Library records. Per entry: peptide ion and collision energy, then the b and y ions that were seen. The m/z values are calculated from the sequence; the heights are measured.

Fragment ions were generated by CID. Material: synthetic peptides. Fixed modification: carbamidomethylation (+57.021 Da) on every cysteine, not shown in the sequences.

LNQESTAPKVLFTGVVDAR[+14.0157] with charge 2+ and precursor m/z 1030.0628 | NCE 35
<peaks>
  356.193:1 b3
  375.199:1 y3
  474.267:2 y4
  485.235:2 b4
  573.336:1 y5
  609.864:1 y11^2
  630.357:6 y6
  658.390:4 y12^2
  664.864:1 b12^2
  673.315:1 b6
  693.909:2 y13^2
  731.405:8 y7
  744.352:5 b7
  787.949:10 y15^2
  842.967:2 b16^2
  852.470:5 y16^2
  878.473:15 y8
  916.499:4 y17^2
  969.500:1 b9
  973.521:8 y18^2
  991.557:25 y9
  1068.568:8 b10
  1090.625:14 y10
  1181.652:4 b11
  1218.720:3 y11
  1315.773:100 y12
  1328.721:2 b12
  1386.810:17 y13
  1429.769:1 b13
  1487.858:6 y14
  1574.890:7 y15
  1585.858:1 b15
  1684.927:1 b16
  1703.933:2 y16
  1799.954:29 b17
  1870.991:1 b18
</peaks>

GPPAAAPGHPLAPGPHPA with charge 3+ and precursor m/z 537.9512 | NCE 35
<peaks>
  323.171:3 b4
  394.208:6 b5
  428.737:2 y9^2
  465.246:5 b6
  519.280:5 b12^2
  525.778:2 y11^2
  574.304:15 y12^2
  575.294:4 y6
  609.823:18 y13^2
  645.341:18 y14^2
  646.331:3 y7
  680.860:10 y15^2
  713.373:2 b16^2
  729.386:100 y16^2
</peaks>

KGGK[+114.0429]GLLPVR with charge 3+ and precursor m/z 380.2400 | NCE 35
<peaks>
  186.124:13 b2
  243.145:7 b3
  271.656:1 b5^2
  274.187:3 y2
  299.208:2 y5^2
  328.198:20 b6^2
  371.240:100 y3
  433.266:1 b8^2
  484.324:16 y4
  485.283:7 b4
  505.809:3 y9^2
  542.305:2 b5
  654.430:1 y6
  655.389:7 b6
  768.473:4 b7
</peaks>

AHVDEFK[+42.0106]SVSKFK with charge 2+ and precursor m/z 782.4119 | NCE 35
<peaks>
  294.181:23 y2
  308.172:26 b3
  348.208:3 y6^2
  422.276:8 y3
  423.199:20 b4
  433.261:1 y7^2
  478.727:4 b8^2
  506.795:4 y8^2
  509.308:31 y4
  528.261:2 b9^2
  552.241:16 b5
  608.377:15 y5
  628.830:5 y10^2
  635.825:18 b11^2
  678.364:58 y11^2
  695.409:65 y6
  699.310:38 b6
  709.359:56 b12^2
  746.893:60 y12^2
  865.514:35 y7
  869.415:50 b7
  956.447:18 b8
  1012.583:32 y8
  1055.516:50 b9
  1141.625:36 y9
  1142.548:49 b10
  1256.652:100 y10
  1270.643:28 b11
  1355.721:96 y11
  1417.711:24 b12
</peaks>

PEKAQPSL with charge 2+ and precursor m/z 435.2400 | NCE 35
<peaks>
  132.102:1 y1
  219.134:9 y2
  227.103:14 b2
  316.187:80 y3
  326.177:10 b6^2
  355.198:19 b3
  369.693:48 b7^2
  426.235:100 b4
  444.245:2 y4
  554.293:58 b5
  643.377:32 y6
  651.346:6 b6
  738.378:4 b7
  772.420:15 y7
</peaks>

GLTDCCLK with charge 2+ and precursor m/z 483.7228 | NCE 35
<peaks>
  147.113:5 y1
  171.113:18 b2
  260.197:2 y2
  272.160:12 b3
  387.187:6 b4
  398.670:94 y6^2
  420.228:5 y3
  455.212:2 y7^2
  547.218:3 b5
  580.258:14 y4
  695.285:33 y5
  707.249:2 b6
  796.333:100 y6
  820.333:24 b7
</peaks>

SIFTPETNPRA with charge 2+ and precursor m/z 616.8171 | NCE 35
<peaks>
  201.123:5 b2
  343.209:8 y3
  344.175:1 y6^2
  348.192:9 b3
  392.701:38 y7^2
  443.225:11 y8^2
  449.239:32 b4
  457.252:5 y4
  516.759:60 y9^2
  546.292:1 b5
  558.299:7 y5
  572.293:8 b10^2
  573.301:2 y10^2
  675.335:2 b6
  687.342:1 y6
  776.383:2 b7
  784.395:100 y7
  885.442:24 y8
  890.425:3 b8
  1032.511:15 y9
</peaks>

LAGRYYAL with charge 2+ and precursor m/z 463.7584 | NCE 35
<peaks>
  132.102:4 y1
  185.128:26 b2
  203.139:25 y2
  362.692:5 b6^2
  366.202:5 y3
  371.698:1 y6^2
  398.251:87 b4
  407.216:14 y7^2
  529.266:4 y4
  561.314:7 b5
  685.367:1 y5
  724.378:56 b6
  742.388:79 y6
  795.415:100 b7
  813.425:22 y7
</peaks>

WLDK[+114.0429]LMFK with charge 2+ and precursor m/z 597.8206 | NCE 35
<peaks>
  294.181:20 y2
  300.171:15 b2
  415.198:6 b3
  425.222:19 y3
  448.239:3 y6^2
  451.234:1 b6^2
  504.781:4 y7^2
  524.768:2 b7^2
  538.306:15 y4
  657.336:6 b4
  770.420:13 b5
  780.444:16 y5
  895.471:100 y6
  901.460:18 b6
  1008.555:14 y7
  1048.528:16 b7
</peaks>

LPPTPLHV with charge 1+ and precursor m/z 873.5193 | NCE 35
<peaks>
  255.145:11 y2
  368.229:3 y3
  409.245:4 b4
  465.282:96 y4
  506.297:8 b5
  566.330:26 y5
  619.381:24 b6
  663.382:75 y6
  756.440:71 b7
  760.435:100 y7
</peaks>

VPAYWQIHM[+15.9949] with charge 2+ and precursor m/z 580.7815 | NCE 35
<peaks>
  197.128:3 b2
  268.166:3 b3
  303.112:7 y2
  416.196:4 y3
  431.229:5 b4
  447.202:3 y6^2
  482.721:1 y7^2
  498.259:10 b8^2
  531.247:100 y8^2
  544.255:7 y4
  617.308:3 b5
  730.334:20 y5
  745.367:3 b6
  858.451:6 b7
  893.397:11 y6
  964.435:15 y7
  995.510:5 b8
  1061.487:2 y8
</peaks>

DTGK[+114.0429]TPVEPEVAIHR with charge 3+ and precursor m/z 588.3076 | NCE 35
<peaks>
  175.119:2 y1
  217.082:4 b2
  248.653:1 y4^2
  298.187:5 y5^2
  312.178:6 y2
  411.235:100 y7^2
  425.262:13 y3
  471.730:5 b8^2
  475.756:8 y8^2
  496.299:19 y4
  516.241:62 b4
  520.256:3 b9^2
  525.291:2 y9^2
  573.817:48 y10^2
  595.367:15 y5
  617.289:8 b5
  624.341:94 y11^2
  634.312:3 b11^2
  669.830:2 b12^2
  714.342:2 b6
  724.410:5 y6
  726.372:5 b13^2
  745.410:7 y12^2
  773.920:39 y13^2
  794.902:10 b14^2
  813.410:8 b7
  821.463:33 y7
  824.444:4 y14^2
  942.453:24 b8
  950.505:3 y8
  1168.548:1 b10
</peaks>

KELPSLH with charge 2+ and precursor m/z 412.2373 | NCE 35
<peaks>
  156.077:84 y1
  227.126:2 y4^2
  258.145:8 b2
  269.161:7 y2
  348.190:1 y6^2
  356.193:10 y3
  371.229:38 b3
  453.246:100 y4
  468.282:2 b4
  555.314:6 b5
  566.330:91 y5
  668.398:81 b6
  695.372:97 y6
</peaks>